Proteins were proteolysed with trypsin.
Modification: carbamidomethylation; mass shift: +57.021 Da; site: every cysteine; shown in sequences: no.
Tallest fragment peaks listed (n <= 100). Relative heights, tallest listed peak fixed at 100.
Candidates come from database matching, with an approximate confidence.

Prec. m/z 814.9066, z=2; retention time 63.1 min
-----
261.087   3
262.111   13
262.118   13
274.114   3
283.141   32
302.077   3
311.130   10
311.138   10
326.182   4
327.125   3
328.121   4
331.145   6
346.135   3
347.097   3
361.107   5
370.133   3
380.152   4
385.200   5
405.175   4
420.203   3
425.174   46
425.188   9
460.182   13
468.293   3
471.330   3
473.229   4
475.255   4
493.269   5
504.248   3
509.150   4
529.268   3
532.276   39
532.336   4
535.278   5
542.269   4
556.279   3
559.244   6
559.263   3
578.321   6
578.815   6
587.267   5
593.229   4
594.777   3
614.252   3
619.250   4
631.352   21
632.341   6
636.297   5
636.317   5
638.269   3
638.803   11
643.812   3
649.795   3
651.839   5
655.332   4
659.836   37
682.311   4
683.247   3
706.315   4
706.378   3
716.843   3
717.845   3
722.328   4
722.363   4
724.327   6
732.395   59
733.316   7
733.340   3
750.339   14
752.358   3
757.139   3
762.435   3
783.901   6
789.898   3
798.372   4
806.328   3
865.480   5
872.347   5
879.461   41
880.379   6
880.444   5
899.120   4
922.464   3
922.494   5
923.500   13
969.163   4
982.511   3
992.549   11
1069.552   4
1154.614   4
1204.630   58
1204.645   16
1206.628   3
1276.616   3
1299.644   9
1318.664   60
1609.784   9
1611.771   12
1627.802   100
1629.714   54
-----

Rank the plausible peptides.
1. YFNPDLFTVGGGVSR: 99%

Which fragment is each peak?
[(1318.66, "y13+"), (732.40, "y8+"), (1204.63, "y12+"), (879.46, "y9+"), (532.28, "y6+"), (659.84, "y13++"), (283.14, "a2+"), (631.35, "y7+"), (750.34, "b6+"), (262.12, "int FN"), (992.55, "y10+"), (311.14, "b2+"), (425.19, "b3+"), (733.32, "b6-NH3+"), (880.38, "b7-NH3+"), (619.25, "b5-H2O+"), (475.26, "y5+"), (327.13, "int NPD")]

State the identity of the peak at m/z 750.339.
At m/z 750.339 the ion is b6+, which denotes the first 6 residues (YFNPDL), charge 1+.

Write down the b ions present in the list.
b2, b3 and b6.

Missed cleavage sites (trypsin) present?
None present.